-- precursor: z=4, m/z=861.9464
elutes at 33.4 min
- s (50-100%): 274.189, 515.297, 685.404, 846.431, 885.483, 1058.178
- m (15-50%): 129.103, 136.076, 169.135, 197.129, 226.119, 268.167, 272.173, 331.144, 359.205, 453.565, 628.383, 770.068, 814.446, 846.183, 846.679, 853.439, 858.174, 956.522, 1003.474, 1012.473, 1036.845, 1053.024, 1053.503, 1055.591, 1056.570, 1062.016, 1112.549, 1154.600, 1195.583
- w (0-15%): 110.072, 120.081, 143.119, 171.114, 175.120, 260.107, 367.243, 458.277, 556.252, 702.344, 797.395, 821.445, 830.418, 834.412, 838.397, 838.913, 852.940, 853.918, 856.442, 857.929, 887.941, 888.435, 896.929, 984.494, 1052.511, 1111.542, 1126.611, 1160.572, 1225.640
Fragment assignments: 175.12 -> y1, 272.17 -> y2, 359.21 -> y3, 458.28 -> y4, 515.30 -> y5, 628.38 -> y6, 685.40 -> y7, 814.45 -> y8, 885.48 -> y9, 956.52 -> y10, 1055.59 -> y11, 260.11 -> b3, 331.14 -> b4, 556.25 -> b6, 1012.47 -> b22^2, 1062.02 -> b23^2, 1195.58 -> b26^2, 1003.47 -> b22-H2O^2, 1053.50 -> b23-NH3^2, 143.12 -> internal-GI-CO, 169.14 -> internal-PV-CO, 171.11 -> internal-GI, 197.13 -> internal-PV, 226.12 -> internal-PQ, 268.17 -> internal-PVA, 110.07 -> Imm-H
Interpretation: MAGAPQPVMSSAGSGNHGITATVPVAVAAEGLGVSPR (0.90)
Modified residues: none
Chemical formula: C146H242N44O48S2
Share of listed intensity explained: 48%
From protein: UPF0597 protein DVU_0440 (DVU_0440, Q72EX8)
Location: 266-302

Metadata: Species in the dataset: Nitratidesulfovibrio vulgaris str. Hildenborough and Methanococcus maripaludis S2. Sample details: material: whole cells; medium: CCMA medium, anaerobic, 37 °C; time: stationary phase. enzyme=trypsin. The instrument in this experiment was Orbitrap Exploris 480; ions were fragmented by HCD.